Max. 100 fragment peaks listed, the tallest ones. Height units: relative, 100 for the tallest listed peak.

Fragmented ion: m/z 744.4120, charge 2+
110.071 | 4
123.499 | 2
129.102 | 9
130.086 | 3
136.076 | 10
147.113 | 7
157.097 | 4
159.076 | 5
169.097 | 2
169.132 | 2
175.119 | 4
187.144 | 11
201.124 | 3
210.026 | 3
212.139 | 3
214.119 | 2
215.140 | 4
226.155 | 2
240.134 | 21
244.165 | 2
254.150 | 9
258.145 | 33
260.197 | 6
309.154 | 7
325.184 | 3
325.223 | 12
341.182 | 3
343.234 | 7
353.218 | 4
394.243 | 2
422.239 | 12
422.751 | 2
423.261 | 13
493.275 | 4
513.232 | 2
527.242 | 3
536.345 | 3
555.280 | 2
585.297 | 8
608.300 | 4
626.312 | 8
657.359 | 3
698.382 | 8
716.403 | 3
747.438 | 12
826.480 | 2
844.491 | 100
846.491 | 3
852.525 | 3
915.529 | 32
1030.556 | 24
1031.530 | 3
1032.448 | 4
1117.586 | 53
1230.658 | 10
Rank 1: VGTLSDAPPNIYLK
Estimated confidence: 0.99
Not ruled out: none close
Modifications: none | Chemical formula: C68H110N16O21 | Monoisotopic mass: 1486.8031 Da | Share of listed intensity explained: 79% | Cleavages seen: 11 of 13 | Residues the ladder does not order: V1-G2, P9-N10
Labelled peaks:
129.102: a2
130.086: y1-NH3
136.076: imm(Y)
147.113: y1
157.097: b2
159.076: internal-GT
169.097: internal-AP
187.144: internal-TL-CO
201.124: internal-LS
215.140: internal-TL
240.134: b3-H2O
258.145: b3
260.197: y2
309.154: internal-PPN
325.184: internal-PNI
353.218: b4-H2O
422.239: internal-PPNI
422.751: y7 2+
423.261: y3
536.345: y4
555.280: b6-H2O
626.312: b7-H2O
657.359: y12-H2O 2+
698.382: internal-PPNIYL
747.438: y6
844.491: y7
915.529: y8
1030.556: y9
1117.586: y10

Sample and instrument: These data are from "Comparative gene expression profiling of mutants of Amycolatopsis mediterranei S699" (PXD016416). Taxon: Amycolatopsis mediterranei S699. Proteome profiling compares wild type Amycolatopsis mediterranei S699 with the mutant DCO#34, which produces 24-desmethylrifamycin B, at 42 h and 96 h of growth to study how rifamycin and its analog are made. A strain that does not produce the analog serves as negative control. Sample details: material: cells. Enzyme used for proteolysis: trypsin. Source instrument: Q Exactive.